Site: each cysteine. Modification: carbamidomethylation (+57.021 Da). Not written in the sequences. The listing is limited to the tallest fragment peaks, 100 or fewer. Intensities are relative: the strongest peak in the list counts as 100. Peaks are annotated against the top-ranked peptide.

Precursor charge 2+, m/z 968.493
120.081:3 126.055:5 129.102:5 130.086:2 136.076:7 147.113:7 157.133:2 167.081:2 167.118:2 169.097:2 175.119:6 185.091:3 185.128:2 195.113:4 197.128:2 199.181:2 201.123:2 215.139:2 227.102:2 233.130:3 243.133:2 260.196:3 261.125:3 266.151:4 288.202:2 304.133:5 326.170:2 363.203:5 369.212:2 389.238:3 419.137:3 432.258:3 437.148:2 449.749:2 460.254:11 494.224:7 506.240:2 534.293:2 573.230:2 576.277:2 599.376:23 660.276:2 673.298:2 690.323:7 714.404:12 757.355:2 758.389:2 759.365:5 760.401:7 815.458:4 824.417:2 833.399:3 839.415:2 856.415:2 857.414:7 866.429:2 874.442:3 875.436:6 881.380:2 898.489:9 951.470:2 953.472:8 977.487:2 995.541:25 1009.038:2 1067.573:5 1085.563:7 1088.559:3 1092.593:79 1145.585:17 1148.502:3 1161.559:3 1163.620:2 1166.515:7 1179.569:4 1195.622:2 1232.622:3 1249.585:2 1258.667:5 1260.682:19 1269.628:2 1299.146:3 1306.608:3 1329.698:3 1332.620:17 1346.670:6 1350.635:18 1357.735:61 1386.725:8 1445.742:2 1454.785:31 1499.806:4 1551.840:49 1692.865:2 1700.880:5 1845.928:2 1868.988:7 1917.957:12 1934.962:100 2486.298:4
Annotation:
m/z 147.113: y1
m/z 1085.563: y9
m/z 1232.622: y10
m/z 1346.670: y11
m/z 1445.742: y12
m/z 243.133: b2
m/z 129.102: y1-H2O
m/z 130.086: y1-NH3
m/z 857.414: y7-H2O
m/z 326.170: b3-H2O
m/z 215.139: a2
m/z 120.081: imm F
ID: LETFVNFPIHDFDLTK
Probability correct: 90%
Mods: none | Chemical formula: C92H134N20O26 | Share of listed intensity explained: 6% | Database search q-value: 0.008 | Observed mass: 1934.971 Da | Order taken from the database: L1-E2, T3-F4, P8-T15

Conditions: Sample from Nicotiana benthamiana. Sample details: material: leaf nuclear fractions and isolated Cajal bodies; extract: fluorescence-activated sorted nuclei and particles, crosslink reversed; method: label-free, Orbitrap Exploris 480, top20 HCD; pooled peak list. For digestion, trypsin was used. Peaks come from MaxQuant's processed lists, in which most multiply charged fragments are given as 1+.